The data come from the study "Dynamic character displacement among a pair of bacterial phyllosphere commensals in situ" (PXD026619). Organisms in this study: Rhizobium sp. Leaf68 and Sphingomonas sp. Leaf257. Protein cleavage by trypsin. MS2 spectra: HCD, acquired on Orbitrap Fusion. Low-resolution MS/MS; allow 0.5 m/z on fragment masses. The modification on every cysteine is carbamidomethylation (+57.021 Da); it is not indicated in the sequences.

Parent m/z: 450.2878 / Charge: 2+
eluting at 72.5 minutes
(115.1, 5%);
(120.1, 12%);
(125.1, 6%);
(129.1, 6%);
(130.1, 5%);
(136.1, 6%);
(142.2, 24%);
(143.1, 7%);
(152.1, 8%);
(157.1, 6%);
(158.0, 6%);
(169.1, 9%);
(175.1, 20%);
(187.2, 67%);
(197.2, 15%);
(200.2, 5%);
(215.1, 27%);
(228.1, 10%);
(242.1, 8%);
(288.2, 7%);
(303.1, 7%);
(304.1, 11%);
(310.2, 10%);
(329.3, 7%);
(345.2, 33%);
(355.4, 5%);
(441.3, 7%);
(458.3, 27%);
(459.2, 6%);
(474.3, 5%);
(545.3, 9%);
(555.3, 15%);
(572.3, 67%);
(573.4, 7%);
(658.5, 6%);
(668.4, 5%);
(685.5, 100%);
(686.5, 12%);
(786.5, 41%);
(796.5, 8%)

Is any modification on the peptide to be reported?
None to report.

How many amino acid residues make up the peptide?
Number of residues: 8.

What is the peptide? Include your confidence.
1. LTLNLGLR [very high]

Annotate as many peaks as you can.
ion	m/z
y1-H2O	157.1
y1	175.1
a2	187.2
b2-H2O	197.2
b2	215.1
y2	288.2
b3-H2O	310.2
y3	345.2
y4	458.3
y4 isotope	459.2
b5	555.3
y5	572.3
y5 isotope	573.4
y6-NH3	668.4
y6	685.5
y6 isotope	686.5
y7	786.5

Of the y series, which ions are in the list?
y1, y2, y3, y4, y5, y6 and y7.

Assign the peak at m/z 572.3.
For m/z 572.3, the assignment is y5: the last 5 residues (NLGLR), charge 1+.

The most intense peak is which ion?
The ion y6 gives the peak at m/z 685.5; it corresponds to the last 6 residues (LNLGLR), charge 1+.